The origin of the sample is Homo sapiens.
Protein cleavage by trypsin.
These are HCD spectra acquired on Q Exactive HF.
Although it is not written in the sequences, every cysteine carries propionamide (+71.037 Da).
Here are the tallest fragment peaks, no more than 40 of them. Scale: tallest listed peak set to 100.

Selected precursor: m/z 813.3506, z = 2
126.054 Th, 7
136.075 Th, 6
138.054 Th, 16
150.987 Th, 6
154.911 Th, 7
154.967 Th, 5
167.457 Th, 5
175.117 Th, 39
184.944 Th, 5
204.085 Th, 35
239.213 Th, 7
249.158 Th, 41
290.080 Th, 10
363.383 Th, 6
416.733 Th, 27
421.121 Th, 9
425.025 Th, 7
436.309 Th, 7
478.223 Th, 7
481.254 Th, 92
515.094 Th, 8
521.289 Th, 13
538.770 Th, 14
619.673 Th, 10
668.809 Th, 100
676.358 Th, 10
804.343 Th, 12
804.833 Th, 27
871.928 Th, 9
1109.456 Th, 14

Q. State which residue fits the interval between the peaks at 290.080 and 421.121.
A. The spacing of 131.041 matches methionine (M), whose residue mass is 131.040.

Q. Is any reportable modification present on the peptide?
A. No modification to report.

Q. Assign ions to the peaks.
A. y1 +R (175.117), y4 +SSE (478.223), y6 +VV (676.358), y7++ +R (416.733), y8++ +E (481.254), y9++ +D (538.770), y11++ +ME (668.809), b2 +CD (290.080), b3 +M (421.121), precursor-H2O++ (804.343), precursor-NH3++ (804.833)

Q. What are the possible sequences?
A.
#1 CDMEDERVVSSER (99%)

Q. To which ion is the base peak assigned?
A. m/z: 668.809 | Ion: y11++ | Description: the last 11 residues (MEDERVVSSER), charge 2+

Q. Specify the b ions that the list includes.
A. b2 and b3.

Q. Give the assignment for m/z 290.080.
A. m/z 290.080 is due to b2, that is, the first 2 residues (CD), charge 1+.